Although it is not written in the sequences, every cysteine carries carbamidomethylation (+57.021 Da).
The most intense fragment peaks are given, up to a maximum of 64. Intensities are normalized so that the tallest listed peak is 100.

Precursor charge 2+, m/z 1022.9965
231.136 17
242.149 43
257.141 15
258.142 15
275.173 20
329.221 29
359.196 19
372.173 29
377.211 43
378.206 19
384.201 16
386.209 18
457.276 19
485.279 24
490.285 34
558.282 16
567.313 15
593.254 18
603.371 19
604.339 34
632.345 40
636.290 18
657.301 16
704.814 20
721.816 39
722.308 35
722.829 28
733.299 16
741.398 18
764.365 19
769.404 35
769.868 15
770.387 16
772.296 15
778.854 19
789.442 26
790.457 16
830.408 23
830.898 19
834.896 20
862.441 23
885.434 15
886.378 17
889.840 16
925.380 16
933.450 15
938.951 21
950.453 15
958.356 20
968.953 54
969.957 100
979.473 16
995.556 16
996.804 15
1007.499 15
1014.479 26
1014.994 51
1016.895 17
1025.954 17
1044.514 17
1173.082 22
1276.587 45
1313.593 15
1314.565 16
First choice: SGLQVFHDNEEGEIIETK, 99%
Elemental formula: C88H137N23O33; Monoisotopic mass: 2043.9749 Da; Bond coverage: 11 of 17; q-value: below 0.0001; Observed mass: 2043.978 Da; Order taken from the database: G2-L3, D8-E11, E16-K18
Fragment ions: 377.211 -> y3, 490.285 -> y4, 603.371 -> y5, 789.442 -> y7, 1276.587 -> y11, 830.408 -> y14^2, 979.473 -> y17^2, 258.142 -> b3, 386.209 -> b4, 485.279 -> b5, 632.345 -> b6, 769.404 -> b7, 1313.593 -> b12, 657.301 -> b12^2, 721.816 -> b13^2, 834.896 -> b15^2, 231.136 -> y2-NH3, 359.196 -> y3-H2O, 885.434 -> y15-H2O^2, 457.276 -> a5, 1014.479 -> precursor-NH3^2

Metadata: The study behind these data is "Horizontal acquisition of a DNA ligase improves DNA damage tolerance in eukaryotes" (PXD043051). This sample is of Adineta vaga origin. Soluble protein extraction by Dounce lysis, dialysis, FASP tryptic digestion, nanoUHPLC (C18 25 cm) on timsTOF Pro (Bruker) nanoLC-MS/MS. Sample details: material: whole animal soluble protein extract. For digestion, trypsin was used. Spectra from timsTOF Pro.